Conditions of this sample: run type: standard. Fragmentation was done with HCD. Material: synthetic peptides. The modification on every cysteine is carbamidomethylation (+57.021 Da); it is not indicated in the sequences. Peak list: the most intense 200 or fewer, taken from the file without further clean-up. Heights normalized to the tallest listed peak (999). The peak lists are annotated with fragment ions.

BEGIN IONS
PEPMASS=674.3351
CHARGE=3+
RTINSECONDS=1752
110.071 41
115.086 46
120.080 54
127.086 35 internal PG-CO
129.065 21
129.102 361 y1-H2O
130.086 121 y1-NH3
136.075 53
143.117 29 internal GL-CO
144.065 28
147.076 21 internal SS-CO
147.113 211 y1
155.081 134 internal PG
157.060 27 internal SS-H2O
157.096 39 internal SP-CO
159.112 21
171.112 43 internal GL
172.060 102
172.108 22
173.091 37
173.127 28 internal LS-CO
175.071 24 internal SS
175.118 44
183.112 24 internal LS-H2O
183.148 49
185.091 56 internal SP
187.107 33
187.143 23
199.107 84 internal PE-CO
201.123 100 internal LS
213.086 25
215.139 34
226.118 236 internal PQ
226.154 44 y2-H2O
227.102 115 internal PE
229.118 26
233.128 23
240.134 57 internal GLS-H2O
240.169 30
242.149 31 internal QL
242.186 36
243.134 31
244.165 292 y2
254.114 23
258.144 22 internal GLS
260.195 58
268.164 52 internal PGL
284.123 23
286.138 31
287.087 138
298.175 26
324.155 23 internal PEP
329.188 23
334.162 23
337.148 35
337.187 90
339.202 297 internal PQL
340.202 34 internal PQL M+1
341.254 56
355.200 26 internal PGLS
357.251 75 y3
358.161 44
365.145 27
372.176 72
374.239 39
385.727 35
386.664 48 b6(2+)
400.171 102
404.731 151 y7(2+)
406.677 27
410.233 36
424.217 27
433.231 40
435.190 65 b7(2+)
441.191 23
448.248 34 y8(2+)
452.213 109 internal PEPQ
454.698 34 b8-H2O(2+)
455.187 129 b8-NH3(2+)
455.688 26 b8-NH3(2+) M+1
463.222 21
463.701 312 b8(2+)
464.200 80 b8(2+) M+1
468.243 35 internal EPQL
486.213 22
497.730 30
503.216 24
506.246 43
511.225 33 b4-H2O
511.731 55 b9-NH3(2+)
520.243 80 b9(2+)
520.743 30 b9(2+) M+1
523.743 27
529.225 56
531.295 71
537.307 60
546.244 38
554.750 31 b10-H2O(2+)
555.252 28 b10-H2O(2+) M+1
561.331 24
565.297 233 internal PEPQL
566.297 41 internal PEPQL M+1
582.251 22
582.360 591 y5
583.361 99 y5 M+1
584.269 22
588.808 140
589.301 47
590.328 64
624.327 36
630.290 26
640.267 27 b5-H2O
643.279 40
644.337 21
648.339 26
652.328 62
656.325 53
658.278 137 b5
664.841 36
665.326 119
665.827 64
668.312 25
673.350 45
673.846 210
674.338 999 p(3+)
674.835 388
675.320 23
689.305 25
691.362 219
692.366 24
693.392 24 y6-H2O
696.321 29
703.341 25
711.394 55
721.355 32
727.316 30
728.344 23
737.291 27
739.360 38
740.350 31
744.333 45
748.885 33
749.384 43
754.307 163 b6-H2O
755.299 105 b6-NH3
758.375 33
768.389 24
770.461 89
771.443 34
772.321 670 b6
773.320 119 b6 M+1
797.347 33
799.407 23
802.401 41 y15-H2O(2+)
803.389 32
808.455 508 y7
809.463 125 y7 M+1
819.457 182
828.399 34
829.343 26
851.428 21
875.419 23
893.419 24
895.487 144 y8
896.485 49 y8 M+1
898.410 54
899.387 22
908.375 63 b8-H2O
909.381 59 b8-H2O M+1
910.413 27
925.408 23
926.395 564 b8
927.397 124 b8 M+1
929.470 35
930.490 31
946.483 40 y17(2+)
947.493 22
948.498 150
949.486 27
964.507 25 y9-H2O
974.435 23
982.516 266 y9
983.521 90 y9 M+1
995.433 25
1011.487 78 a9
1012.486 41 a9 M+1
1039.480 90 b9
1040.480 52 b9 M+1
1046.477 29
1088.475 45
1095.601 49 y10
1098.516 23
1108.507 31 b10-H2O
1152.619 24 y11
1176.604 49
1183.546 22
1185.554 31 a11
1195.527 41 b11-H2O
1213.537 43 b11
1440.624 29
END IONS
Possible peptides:
1. ENREENPGLSSPEPQLPK: 99%
Modifications: none | Calculated mass: 2019.9861 Da | Precursor error: -1.3 ppm | Intensity explained: 64% | Cleavages seen: 12 of 17 | Residues the ladder does not order: N2-E5, P12-E13, P14-Q15